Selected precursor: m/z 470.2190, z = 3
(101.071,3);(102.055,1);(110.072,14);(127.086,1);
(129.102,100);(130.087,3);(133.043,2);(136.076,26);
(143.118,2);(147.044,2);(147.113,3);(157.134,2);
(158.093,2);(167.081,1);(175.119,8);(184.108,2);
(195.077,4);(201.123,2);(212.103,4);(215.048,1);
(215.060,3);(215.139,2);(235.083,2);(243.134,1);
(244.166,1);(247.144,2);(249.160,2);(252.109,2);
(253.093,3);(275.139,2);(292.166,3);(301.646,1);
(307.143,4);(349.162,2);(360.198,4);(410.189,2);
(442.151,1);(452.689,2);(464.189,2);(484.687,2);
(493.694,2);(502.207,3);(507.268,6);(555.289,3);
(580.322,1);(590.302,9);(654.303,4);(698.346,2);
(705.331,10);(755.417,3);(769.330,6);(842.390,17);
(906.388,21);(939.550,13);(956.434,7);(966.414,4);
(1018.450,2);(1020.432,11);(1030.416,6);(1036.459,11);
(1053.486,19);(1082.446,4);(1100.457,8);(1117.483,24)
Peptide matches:
#1 YKPNHDM(ox)FGQR, probability 0.99
Mods: oxidation on M7 | Elemental formula: C61H89N19O18S | Monoisotopic mass: 1407.6354 Da | Bonds covered: 8 of 10 | From protein: Secretogranin-1 (XELAEV_18026075mg, A0A974HIM7) | Residues: 254-264 | Species: Xenopus laevis | Observed mass: 1407.635 Da | Residues the ladder does not order: Y1-K2, G9-Q10
Ions assigned: [(175.119, "y1"), (360.198, "y3"), (507.268, "y4"), (654.303, "y5"), (769.330, "y6"), (906.388, "y7"), (1020.432, "y8"), (1117.483, "y9"), (292.166, "b2"), (158.093, "y1-NH3"), (590.302, "y5-CH4SO"), (705.331, "y6-CH4SO"), (842.390, "y7-CH4SO"), (956.434, "y8-CH4SO"), (502.207, "y8-NH3²⁺"), (1053.486, "y9-CH4SO"), (1100.457, "y9-NH3"), (275.139, "b2-NH3"), (349.162, "int(PNH)"), (464.189, "int(PNHD)"), (101.071, "immonium Q"), (110.072, "immonium H"), (136.076, "immonium Y")]

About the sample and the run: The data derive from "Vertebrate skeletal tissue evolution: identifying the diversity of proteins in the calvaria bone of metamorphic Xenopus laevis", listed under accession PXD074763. The sample was sourced from Xenopus laevis. Recorded for this sample: material: calvaria bone (frontoparietal); time: stage NF60 (metamorphic tadpole). Protease used: trypsin. Measurements were performed with Q Exactive HF-X as the instrument. Fragment m/z values are singly charged equivalents where a charge could be assigned, and as recorded otherwise.